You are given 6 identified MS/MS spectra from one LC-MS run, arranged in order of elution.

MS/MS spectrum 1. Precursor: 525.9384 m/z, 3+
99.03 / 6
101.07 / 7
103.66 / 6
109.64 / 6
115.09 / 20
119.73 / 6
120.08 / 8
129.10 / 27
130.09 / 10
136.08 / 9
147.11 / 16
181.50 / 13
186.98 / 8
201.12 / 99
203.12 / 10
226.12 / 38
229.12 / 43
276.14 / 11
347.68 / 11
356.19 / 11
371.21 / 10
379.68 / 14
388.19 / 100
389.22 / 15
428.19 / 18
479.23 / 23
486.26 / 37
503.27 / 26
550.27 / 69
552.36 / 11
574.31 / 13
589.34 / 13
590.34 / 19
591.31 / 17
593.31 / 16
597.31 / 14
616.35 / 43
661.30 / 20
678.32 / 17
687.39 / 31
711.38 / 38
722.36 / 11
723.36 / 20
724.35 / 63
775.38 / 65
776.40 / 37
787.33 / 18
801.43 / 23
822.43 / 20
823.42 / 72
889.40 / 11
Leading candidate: M[Oxidation]KLNLANPQAGM[Oxidation]QK (99%)
Modified residues: oxidation on M1 and oxidation on M12; Monoisotopic mass: 1574.7909 Da; Error: +1.6 ppm; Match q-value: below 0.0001; Protein: Ribosomal protein RPS6 (TGRH88_009220, A0A7J6KCE7); Location: 59-72
Explained peaks: 147.11: y1, 479.23: y4, 550.27: y5, 678.32: y6, 775.38: y7, 388.19: y7 2+, 276.14: b2, 389.22: b3, 503.27: b4, 616.35: b5, 687.39: b6, 801.43: b7, 129.10: y1-H2O, 130.09: y1-NH3, 486.26: y5-CH4SO, 661.30: y6-NH3, 711.38: y7-CH4SO, 379.68: y7-NH3 2+, 371.21: b3-H2O, 101.07: immonium Q

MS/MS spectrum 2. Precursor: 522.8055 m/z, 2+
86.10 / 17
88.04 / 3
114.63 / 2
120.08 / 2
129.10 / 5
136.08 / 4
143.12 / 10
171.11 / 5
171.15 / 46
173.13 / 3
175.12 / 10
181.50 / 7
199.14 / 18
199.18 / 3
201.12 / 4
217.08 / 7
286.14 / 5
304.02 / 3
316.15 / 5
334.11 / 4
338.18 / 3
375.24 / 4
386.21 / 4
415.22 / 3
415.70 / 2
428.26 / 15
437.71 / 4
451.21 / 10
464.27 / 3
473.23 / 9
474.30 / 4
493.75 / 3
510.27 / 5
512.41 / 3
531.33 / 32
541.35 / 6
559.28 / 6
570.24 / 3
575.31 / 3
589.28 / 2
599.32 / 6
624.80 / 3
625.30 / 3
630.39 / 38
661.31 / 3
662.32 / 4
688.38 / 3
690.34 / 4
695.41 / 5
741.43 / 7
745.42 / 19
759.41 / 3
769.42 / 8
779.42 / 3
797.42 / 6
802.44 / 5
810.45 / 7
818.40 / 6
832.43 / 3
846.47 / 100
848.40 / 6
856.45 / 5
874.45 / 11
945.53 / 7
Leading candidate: VVTDVGVTVR (99%)
Modified residues: none; Monoisotopic mass: 1043.5975 Da; Error: -1.0 ppm; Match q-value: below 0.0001; Protein: Dynein heavy chain, cytoplasmic (TGME49_294550, S8FCG7); Location: 1884-1893
Explained peaks: 175.12: y1, 375.24: y3, 474.30: y4, 531.33: y5, 630.39: y6, 745.42: y7, 846.47: y8, 945.53: y9, 199.14: b2, 415.22: b4, 464.27: y9-H2O 2+, 171.15: a2, 173.13: internal VT-CO, 201.12: internal VT, 217.08: internal TD, 316.15: internal VTD, 88.04: immonium D

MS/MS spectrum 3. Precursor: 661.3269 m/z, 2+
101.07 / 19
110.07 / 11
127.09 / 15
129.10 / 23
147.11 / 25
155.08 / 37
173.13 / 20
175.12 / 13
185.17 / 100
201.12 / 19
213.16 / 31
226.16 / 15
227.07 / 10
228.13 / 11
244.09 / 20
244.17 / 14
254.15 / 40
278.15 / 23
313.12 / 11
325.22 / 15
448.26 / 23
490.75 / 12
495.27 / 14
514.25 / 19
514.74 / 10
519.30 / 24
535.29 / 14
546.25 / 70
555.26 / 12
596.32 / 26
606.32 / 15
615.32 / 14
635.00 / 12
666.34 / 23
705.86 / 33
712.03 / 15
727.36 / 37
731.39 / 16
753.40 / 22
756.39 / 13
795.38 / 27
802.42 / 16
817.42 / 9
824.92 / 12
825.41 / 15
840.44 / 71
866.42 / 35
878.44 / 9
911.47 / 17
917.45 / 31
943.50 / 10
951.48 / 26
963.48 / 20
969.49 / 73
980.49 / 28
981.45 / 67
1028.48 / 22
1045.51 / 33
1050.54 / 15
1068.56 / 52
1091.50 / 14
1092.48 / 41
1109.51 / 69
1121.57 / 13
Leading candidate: LVQDAEM[Oxidation]AGIMK (99%)
Modified residues: oxidation on M7; Monoisotopic mass: 1320.6418 Da; Error: -1.9 ppm; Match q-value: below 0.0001; Protein: Sin3-associated polypeptide SAP18 (SAP18, S8F3I3); Location: 461-472
Explained peaks: 147.11: y1, 278.15: y2, 448.26: y4, 519.30: y5, 666.34: y6, 795.38: y7, 866.42: y8, 981.45: y9, 1109.51: y10, 555.26: y10 2+, 213.16: b2, 129.10: y1-H2O, 731.39: y7-CH4SO, 802.42: y8-CH4SO, 917.45: y9-CH4SO, 1045.51: y10-CH4SO, 1091.50: y10-H2O, 1092.48: y10-NH3, 546.25: y10-H2O 2+, 185.17: a2, 101.07: immonium Q

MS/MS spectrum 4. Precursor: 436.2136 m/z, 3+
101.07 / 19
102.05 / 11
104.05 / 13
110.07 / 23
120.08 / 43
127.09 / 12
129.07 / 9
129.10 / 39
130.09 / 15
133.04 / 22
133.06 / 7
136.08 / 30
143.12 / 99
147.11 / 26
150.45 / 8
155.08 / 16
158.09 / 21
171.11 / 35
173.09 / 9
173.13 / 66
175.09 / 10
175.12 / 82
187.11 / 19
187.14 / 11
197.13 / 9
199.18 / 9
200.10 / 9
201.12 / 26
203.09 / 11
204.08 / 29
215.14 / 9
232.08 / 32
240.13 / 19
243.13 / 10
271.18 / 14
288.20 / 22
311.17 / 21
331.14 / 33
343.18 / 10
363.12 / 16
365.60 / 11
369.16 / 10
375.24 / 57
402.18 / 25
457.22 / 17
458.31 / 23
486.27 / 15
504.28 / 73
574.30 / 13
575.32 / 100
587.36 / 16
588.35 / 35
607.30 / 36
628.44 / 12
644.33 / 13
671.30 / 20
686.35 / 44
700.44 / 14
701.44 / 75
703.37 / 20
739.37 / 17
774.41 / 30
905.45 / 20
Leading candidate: GLC[Carbamidomethyl]AMAQAESLR (99%)
Modified residues: carbamidomethylation on C3; Monoisotopic mass: 1305.6169 Da; Error: +1.6 ppm; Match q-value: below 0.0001; Protein: 40S ribosomal protein S3 (RPS3, S8EZS1); Location: 117-128
Explained peaks: 175.12: y1, 288.20: y2, 375.24: y3, 504.28: y4, 575.32: y5, 703.37: y6, 774.41: y7, 905.45: y8, 171.11: b2, 331.14: b3, 402.18: b4, 158.09: y1-NH3, 271.18: y2-NH3, 486.27: y4-H2O, 686.35: y6-NH3, 343.18: y6-H2O 2+, 143.12: a2, 173.13: internal SL-CO, 175.09: internal AM-CO, 200.10: internal AQ, 201.12: internal SL, 203.09: internal AM, 204.08: internal C[Carbamidomethyl]A-CO, 232.08: internal C[Carbamidomethyl]A, 363.12: internal C[Carbamidomethyl]AM, 101.07: immonium Q, 102.05: immonium E, 104.05: immonium M, 133.04: immonium C(cam)

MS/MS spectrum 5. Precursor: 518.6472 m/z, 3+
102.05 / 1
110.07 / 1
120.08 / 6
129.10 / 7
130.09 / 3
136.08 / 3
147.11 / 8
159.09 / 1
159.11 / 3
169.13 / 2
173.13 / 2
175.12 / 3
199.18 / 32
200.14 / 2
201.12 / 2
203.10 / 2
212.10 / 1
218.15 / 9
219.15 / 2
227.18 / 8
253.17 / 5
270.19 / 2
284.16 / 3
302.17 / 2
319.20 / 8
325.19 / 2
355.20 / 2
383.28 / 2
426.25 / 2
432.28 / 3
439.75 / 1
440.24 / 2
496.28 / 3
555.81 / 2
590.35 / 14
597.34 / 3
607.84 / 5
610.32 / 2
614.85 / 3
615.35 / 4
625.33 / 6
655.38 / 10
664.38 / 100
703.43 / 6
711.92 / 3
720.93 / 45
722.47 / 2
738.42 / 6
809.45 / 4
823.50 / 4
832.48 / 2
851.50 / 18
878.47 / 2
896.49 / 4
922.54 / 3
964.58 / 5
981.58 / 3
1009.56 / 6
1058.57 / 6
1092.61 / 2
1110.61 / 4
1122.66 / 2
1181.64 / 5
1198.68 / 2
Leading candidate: LLLRPEELASLTAK (99%)
Modified residues: none; Monoisotopic mass: 1552.9188 Da; Error: +0.6 ppm; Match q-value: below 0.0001; Protein: Uncharacterized protein (TGME49_217000, A0A125YLH8); Location: 599-612
Explained peaks: 147.11: y1, 218.15: y2, 319.20: y3, 432.28: y4, 590.35: y6, 703.43: y7, 832.48: y8, 1058.57: y10, 607.84: y11 2+, 664.38: y12 2+, 720.93: y13 2+, 227.18: b2, 851.50: b7, 426.25: b7 2+, 964.58: b8, 1122.66: b10, 129.10: y1-H2O, 130.09: y1-NH3, 200.14: y2-H2O, 201.12: y2-NH3, 302.17: y3-NH3, 655.38: y12-H2O 2+, 711.92: y13-H2O 2+, 199.18: a2, 823.50: a7, 270.19: internal LR, 383.28: internal LLR, 102.05: immonium E

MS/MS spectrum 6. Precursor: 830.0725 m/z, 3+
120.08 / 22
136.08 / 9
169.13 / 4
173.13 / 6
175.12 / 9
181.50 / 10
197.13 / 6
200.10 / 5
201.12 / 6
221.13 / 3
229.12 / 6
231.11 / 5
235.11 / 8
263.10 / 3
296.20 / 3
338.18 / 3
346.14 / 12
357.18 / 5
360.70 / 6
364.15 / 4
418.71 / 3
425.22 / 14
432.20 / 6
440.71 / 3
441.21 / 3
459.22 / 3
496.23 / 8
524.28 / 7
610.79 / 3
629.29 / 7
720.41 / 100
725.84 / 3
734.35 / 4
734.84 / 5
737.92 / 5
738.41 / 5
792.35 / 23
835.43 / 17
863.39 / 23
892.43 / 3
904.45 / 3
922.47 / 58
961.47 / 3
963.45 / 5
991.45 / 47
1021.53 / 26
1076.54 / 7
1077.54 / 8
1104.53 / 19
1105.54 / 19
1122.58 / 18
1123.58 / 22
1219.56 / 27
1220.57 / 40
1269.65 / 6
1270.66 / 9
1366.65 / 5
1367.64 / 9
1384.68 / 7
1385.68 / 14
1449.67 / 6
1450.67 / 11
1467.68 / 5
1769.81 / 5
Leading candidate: DLRDEYAQIDFTVSDPVVSYR (99%)
Modified residues: none; Monoisotopic mass: 2487.1918 Da; Error: +1.6 ppm; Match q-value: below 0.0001; Protein: Translation elongation factor 2 family protein, putative (TGME49_205470, S8F5K7); Location: 654-674
Explained peaks: 175.12: y1, 338.18: y2, 425.22: y3, 524.28: y4, 720.41: y6, 360.70: y6 2+, 835.43: y7, 922.47: y8, 1021.53: y9, 1122.58: y10, 1269.65: y11, 1384.68: y12, 229.12: b2, 629.29: b5, 792.35: b6, 863.39: b7, 432.20: b7 2+, 991.45: b8, 496.23: b8 2+, 1104.53: b9, 1219.56: b10, 1467.68: b12, 734.35: b12 2+, 904.45: y8-H2O, 1367.64: y12-NH3, 1449.67: b12-H2O, 725.84: b12-NH3 2+, 201.12: a2, 963.45: a8, 1076.54: a9, 169.13: internal PV-CO, 197.13: internal PV, 200.10: internal AQ, 235.11: internal YA, 263.10: internal DF, 296.20: internal PVV, 346.14: internal EYA-H2O, 357.18: internal QID, 364.15: internal EYA, 120.08: immonium F, 136.08: immonium Y, 734.84: b12 2+ iso1, 1077.54: a9 iso1, 1105.54: b9 iso1, 1123.58: y10 iso1, 1220.57: b10 iso1, 1270.66: y11 iso1, 1450.67: b12-H2O iso1

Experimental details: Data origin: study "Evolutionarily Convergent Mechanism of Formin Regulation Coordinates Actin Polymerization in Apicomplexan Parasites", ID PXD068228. The material is from Toxoplasma gondii ME49. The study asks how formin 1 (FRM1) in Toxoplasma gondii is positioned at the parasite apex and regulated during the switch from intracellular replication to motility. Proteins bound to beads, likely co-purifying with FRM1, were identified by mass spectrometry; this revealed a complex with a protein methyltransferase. The sample: strain: ME49; extract: in-gel tryptic digest. For digestion, trypsin was used. Mass spectrometer: Orbitrap Eclipse.